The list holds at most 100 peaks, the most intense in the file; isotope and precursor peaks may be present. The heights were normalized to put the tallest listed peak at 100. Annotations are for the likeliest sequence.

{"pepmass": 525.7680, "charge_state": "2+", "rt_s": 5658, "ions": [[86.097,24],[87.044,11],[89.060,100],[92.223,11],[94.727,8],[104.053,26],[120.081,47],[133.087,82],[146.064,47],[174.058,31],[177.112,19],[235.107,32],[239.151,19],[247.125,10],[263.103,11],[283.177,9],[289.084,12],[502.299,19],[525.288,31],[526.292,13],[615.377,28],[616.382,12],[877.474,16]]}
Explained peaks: 502.299 -> y4, 615.377 -> y5, 877.474 -> y7, 174.058 -> b1, 289.084 -> b2, 146.064 -> a1, 235.107 -> int. DF-CO, 263.103 -> int. DF, 86.097 -> imm(L/I), 104.053 -> imm(M), 120.081 -> imm(F), 616.382 -> y5 isotope
Leading candidate: [Acetyl]-MDFLNQIK, probability 98%
Formula: C47H75N11O14S | Monoisotopic mass: 1049.5216 Da | Precursor mass error: -0.1 ppm | Intensity explained: 49% | Cleavages seen: 4 of 7 | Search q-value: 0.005 | Protein: Bax inhibitor 1, putative (PF3D7_1459800, Q8IKN3) | Location: 1-8 | Measured neutral mass: 1049.521 Da | Order taken from the database: N5-K8

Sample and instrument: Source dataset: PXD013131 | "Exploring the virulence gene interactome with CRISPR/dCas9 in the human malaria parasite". Origin (species): Plasmodium falciparum 3D7. Digest: trypsin. Peptides were fragmented with HCD and the spectra were recorded on Q Exactive HF-X.